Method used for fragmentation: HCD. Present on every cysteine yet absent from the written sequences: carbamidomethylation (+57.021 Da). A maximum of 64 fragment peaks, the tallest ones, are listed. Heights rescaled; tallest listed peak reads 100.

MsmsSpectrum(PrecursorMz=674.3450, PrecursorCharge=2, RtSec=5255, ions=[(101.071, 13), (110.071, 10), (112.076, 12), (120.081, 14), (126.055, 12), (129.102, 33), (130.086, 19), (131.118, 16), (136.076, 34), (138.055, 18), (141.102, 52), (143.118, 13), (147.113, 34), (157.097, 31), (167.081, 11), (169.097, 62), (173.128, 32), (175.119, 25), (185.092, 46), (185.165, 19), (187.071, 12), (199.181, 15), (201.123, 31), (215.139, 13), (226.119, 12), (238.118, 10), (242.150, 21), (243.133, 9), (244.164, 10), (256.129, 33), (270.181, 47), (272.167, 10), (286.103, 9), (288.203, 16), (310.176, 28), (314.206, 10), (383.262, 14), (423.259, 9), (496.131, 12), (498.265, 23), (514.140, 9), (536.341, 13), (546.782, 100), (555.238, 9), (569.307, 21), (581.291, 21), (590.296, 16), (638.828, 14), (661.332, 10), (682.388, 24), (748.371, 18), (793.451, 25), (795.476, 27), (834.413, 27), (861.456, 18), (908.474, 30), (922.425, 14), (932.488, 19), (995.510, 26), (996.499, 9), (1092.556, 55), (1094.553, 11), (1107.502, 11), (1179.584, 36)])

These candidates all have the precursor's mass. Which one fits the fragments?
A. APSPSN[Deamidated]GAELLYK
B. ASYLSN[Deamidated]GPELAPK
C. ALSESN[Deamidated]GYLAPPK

The answer is A. Counting the matched b and y ions gives 15 for A, 3 for B and 3 for C.

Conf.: very strong
Ion assignments: y10²⁺ at 546.78; b2 at 169.10; y10 at 1092.56; a2 at 141.10; internal PS at 185.09; y11 at 1179.58; imm(Y) at 136.08; y1 at 147.11; y1-H2O at 129.10; b3 at 256.13; internal PS-CO at 157.10; y8 at 908.47; y2 at 310.18; y9 at 995.51; y7 at 793.45; y11-H2O²⁺ at 581.29; y1-NH3 at 130.09; y11²⁺ at 590.30; y12²⁺ at 638.83; internal EL-CO at 215.14; y4 at 536.34; internal PS-H2O at 167.08; b3-H2O at 238.12; internal EL at 243.13; b6 at 555.24; y3 at 423.26